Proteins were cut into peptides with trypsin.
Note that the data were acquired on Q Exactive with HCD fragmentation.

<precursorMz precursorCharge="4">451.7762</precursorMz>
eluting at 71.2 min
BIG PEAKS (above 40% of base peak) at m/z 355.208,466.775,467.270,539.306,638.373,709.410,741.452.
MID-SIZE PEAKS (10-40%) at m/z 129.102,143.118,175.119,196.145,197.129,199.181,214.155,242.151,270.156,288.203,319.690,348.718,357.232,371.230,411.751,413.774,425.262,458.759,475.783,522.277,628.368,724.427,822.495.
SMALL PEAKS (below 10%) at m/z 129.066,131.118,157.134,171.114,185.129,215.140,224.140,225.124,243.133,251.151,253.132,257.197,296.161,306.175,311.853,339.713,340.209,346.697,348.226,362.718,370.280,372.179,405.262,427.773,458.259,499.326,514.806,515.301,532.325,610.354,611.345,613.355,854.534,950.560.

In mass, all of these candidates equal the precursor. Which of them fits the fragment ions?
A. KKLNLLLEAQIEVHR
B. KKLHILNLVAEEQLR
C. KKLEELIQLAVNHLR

C - KKLEELIQLAVNHLR. Number of matched b and y ions: 4 for A, 5 for B and 23 for C.

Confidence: very high, 99%
Ions assigned: 175.12 [y1 +R]; 288.20 [y2 +L]; 425.26 [y3 +H]; 539.31 [y4 +N]; 270.16 [y4(2+)]; 638.37 [y5 +V]; 319.69 [y5(2+)]; 709.41 [y6 +A]; 355.21 [y6(2+)]; 822.50 [y7 +L]; 411.75 [y7(2+)]; 950.56 [y8 +Q]; 475.78 [y8(2+)]; 532.33 [y9(2+) +I]; 257.20 [b2 +KK]; 129.10 [b2(2+)]; 370.28 [b3 +L]; 499.33 [b4 +E]; 628.37 [b5 +E]; 741.45 [b6 +L]; 371.23 [b6(2+)]; 854.53 [b7 +I]; 427.77 [b7(2+)]; 522.28 [y4-17]; 346.70 [y6-17(2+)]; 467.27 [y8-17(2+)]; 610.35 [b5-18]; 611.35 [b5-17]; 306.18 [b5-17(2+)]; 724.43 [b6-17]; 362.72 [b6-17(2+)]; 143.12 [internal AV-28]; 157.13 [internal LA-28]; 171.11 [internal AV]; 185.13 [internal LA]; 214.16 [internal IQ-28]; 215.14 [internal LE-28]; 225.12 [internal LE-18]; 242.15 [internal IQ]; 243.13 [internal LE]; 251.15 [internal HL]; 372.18 [internal LEE]